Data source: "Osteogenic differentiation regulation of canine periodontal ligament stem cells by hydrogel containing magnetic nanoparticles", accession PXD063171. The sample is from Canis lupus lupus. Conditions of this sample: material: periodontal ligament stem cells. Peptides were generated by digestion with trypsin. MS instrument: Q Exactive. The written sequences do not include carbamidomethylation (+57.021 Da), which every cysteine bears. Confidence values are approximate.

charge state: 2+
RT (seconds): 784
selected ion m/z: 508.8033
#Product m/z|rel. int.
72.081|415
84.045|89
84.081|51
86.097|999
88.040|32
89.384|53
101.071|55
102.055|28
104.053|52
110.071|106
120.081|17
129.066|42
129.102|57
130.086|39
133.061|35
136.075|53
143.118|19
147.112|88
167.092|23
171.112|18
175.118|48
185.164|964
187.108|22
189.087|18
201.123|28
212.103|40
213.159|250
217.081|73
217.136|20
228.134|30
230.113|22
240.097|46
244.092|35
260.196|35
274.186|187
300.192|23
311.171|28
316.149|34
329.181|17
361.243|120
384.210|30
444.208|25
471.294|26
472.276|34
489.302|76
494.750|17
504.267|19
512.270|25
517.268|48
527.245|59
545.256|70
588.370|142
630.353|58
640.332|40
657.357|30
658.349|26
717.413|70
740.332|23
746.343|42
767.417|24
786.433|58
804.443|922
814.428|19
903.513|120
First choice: LVSEVQTLK [confident]
PTMs: none | Molecular formula: C45H81N11O15 | Theoretical neutral mass: 1015.5914 Da | Mass error: +0.7 ppm | Backbone bonds with an ion: 8 of 8 | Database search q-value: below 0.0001 | Protein's organism: Canis lupus | Measured neutral mass: 1015.592 Da
Fragment annotation:
V immonium: 72.08
E-H2O immonium: 84.05
K-NH3 immonium: 84.08
L/I immonium: 86.10
Q immonium: 101.07
E immonium: 102.06
y1-H2O: 129.10
y1-NH3: 130.09
y1: 147.11
a2: 185.16
internal-VS: 187.11
internal-SE-CO: 189.09
internal-QT-H2O: 212.10
b2: 213.16
internal-SE: 217.08
internal-VQ: 228.13
internal-QT: 230.11
y2: 260.20
b3: 300.19
internal-VQT-H2O: 311.17
internal-VSE: 316.15
internal-VQT: 329.18
y3: 361.24
internal-SEVQ: 444.21
y4-H2O: 471.29
y4-NH3: 472.28
y4: 489.30
y5: 588.37
y6: 717.41
y7-H2O: 786.43
y7: 804.44
y8: 903.51